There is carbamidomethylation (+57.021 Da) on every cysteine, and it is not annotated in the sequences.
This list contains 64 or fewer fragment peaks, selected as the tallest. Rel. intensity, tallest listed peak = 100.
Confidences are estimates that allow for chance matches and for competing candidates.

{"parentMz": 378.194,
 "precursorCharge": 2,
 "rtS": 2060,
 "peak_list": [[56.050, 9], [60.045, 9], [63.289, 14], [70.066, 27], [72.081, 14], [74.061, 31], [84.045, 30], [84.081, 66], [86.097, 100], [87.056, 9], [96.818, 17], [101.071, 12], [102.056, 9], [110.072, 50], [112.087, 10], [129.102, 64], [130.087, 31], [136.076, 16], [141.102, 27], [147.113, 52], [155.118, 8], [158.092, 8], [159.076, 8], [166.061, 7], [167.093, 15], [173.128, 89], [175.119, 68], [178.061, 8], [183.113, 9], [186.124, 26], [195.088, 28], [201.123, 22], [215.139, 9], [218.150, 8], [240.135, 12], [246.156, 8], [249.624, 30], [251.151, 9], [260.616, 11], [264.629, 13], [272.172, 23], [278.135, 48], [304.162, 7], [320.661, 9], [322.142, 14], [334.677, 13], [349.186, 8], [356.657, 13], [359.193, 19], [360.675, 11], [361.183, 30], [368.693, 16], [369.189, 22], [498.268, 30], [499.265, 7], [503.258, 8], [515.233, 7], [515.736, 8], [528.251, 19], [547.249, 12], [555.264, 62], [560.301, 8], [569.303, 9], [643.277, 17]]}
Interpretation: SLGHGER - 99%
Formula: C30H50N12O11; Bond coverage: 6 of 6; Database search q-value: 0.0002; Precursor neutral mass: 754.373 Da
Marked peaks:
60.045 a1
84.045 imm(E-H2O)
86.097 imm(L/I)
102.056 imm(E)
110.072 imm(H)
112.087 imm(R-NH3)
158.092 y1-NH3
167.093 int. GH-CO
173.128 a2
175.119 y1
183.113 b2-H2O
195.088 int. GH
201.123 b2
240.135 b3-H2O
249.624 y4(2+)
278.135 y5(2+)
304.162 y2
334.677 y6(2+)
361.183 y3
369.189 parent-H2O(2+)
555.264 y5

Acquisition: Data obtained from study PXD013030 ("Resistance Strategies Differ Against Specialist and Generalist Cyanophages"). Experimental condition: organism: Synechococcus; treatment: uninfected. The protease used was trypsin. These are HCD spectra acquired on Q Exactive.